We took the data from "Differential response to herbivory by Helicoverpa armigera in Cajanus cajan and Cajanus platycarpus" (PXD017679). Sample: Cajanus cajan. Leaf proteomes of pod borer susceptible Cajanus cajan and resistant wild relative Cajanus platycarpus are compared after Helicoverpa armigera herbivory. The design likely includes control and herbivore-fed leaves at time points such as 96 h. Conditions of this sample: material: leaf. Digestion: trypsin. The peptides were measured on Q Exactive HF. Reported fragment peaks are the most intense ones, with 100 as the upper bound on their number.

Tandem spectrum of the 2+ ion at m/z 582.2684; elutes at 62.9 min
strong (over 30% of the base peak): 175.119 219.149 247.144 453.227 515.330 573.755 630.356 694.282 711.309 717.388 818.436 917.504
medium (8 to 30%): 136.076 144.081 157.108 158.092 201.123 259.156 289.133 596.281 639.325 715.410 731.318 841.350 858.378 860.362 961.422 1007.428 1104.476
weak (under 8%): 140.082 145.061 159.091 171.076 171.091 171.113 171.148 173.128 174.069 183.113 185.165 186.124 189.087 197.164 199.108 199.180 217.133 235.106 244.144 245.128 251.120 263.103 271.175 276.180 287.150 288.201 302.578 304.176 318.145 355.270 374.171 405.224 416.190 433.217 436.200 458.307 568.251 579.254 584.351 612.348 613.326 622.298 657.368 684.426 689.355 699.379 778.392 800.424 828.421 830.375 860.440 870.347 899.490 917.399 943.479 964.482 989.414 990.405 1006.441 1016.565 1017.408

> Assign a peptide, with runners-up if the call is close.
RFEYDFMR (confidence 99%)

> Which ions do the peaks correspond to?
175.119  y1
453.227  y3
568.251  y4
731.318  y5
860.362  y6
1007.428  y7
304.176  b2
433.217  b3
596.281  b4
711.309  b5
858.378  b6
989.414  b7
157.108  y1-H2O
158.092  y1-NH3
289.133  y2-NH3
436.200  y3-NH3
990.405  y7-NH3
287.150  b2-NH3
416.190  b3-NH3
579.254  b4-NH3
694.282  b5-NH3
841.350  b6-NH3
276.180  a2
405.224  a3
961.422  a7
573.755  precursor-NH3²⁺
235.106  int. DF-CO
263.103  int. DF
136.076  imm Y

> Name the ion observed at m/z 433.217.
The annotation at m/z 433.217 is b3, which stands for the first 3 residues (RFE), charge 1+.

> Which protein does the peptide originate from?
ubiquitinyl hydrolase 1 (KK1_010291, A0A151TVL2), residues 379 to 386.

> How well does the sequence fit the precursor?
The theoretical m/z is 582.2688, which gives an error of -0.6 ppm.

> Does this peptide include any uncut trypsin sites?
Total missed: 1 (after R1).